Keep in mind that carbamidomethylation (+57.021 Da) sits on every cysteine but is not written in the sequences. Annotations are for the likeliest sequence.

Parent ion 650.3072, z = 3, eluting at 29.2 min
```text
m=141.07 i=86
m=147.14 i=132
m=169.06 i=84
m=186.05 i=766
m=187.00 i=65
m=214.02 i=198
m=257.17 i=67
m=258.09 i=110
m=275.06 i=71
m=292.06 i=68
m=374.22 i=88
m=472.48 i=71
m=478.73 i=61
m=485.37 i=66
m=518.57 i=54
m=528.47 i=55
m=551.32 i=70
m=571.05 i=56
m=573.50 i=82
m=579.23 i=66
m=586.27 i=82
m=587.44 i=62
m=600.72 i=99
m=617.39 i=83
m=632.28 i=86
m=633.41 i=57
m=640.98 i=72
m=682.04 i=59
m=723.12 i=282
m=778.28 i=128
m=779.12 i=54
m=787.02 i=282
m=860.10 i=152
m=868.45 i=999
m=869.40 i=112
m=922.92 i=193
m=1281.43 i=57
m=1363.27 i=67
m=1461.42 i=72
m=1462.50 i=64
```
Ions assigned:
| m/z | ion |
|---|---|
| 147.14 | y1 |
| 275.06 | y2 |
| 374.22 | y3 |
| 723.12 | y12 2+ |
| 787.02 | y13 2+ |
| 868.45 | y14 2+ |
| 214.02 | b2 |
| 257.17 | y2-H2O |
| 258.09 | y2-NH3 |
| 573.50 | y14-H2O 3+ |
| 186.05 | a2 |
| 617.39 | y5 or b10 2+ |
| 778.28 | y13-H2O 2+ or y13-NH3 2+ |
Plausible peptides:
1. NVYQNNDNRDVNEVQK (high, 99%)
Elemental formula: C79H125N27O31
Error: -1.9 ppm
Matched intensity: 61%
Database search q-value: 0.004
Stretches of unproven order: N1-V2, N5-E13

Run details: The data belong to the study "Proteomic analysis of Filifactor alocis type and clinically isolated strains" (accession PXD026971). The biological material was derived from Filifactor alocis. Sample conditions: material: cells; medium: fastidious anaerobe agar; time: 3 days; extract: tryptic digest (PreOmics iST). The protease here was trypsin. Acquired on Orbitrap Fusion with HCD. Fragment tolerance: 0.5 m/z.